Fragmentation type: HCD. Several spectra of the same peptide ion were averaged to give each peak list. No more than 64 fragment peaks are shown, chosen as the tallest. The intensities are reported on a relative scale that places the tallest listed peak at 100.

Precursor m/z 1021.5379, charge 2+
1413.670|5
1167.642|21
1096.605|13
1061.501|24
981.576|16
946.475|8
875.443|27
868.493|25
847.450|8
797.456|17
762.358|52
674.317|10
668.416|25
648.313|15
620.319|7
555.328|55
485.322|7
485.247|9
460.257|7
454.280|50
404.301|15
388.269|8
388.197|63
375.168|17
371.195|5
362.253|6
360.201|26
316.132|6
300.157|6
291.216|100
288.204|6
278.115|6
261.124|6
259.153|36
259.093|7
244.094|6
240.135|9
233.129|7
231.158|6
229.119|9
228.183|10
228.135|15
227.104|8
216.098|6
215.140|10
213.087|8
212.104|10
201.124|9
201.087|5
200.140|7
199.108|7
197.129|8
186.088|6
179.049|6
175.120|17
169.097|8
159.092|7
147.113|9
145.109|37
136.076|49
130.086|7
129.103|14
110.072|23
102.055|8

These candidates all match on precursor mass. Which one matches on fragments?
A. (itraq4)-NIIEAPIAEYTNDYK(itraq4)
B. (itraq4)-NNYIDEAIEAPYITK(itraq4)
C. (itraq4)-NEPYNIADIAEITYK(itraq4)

Best fit: C
b and y ion matches: 4 for A, 3 for B and 17 for C.

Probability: 0.99
Fragment matches: 102.055 = Imm-E, 136.076 = Imm-Y, 145.109 = whole tag, 197.129 = internal-IT-H2O, 199.108 = internal-EP-CO, 200.140 = internal-NI-CO, 201.087 = internal-AE, 201.124 = internal-DI-CO, 215.140 = internal-IT, 227.104 = internal-EP, 228.135 = internal-NI, 229.119 = internal-DI, 231.158 = a1, 233.129 = internal-PY-CO, 259.153 = b1, 261.124 = internal-PY, 278.115 = internal-YN, 291.216 = y1, 300.157 = internal-IAD, 360.201 = a2, 371.195 = internal-ADIA, 375.168 = internal-PYN, 388.197 = b2, 454.280 = y2, 485.247 = b3, 555.328 = y3, 620.319 = a4, 648.313 = b4, 668.416 = y4, 674.317 = internal-PYNIAD, 762.358 = b5, 797.456 = y5, 847.450 = a6, 868.493 = y6, 875.443 = b6, 946.475 = b7, 981.576 = y7, 1061.501 = b8, 1096.605 = y8, 1167.642 = y9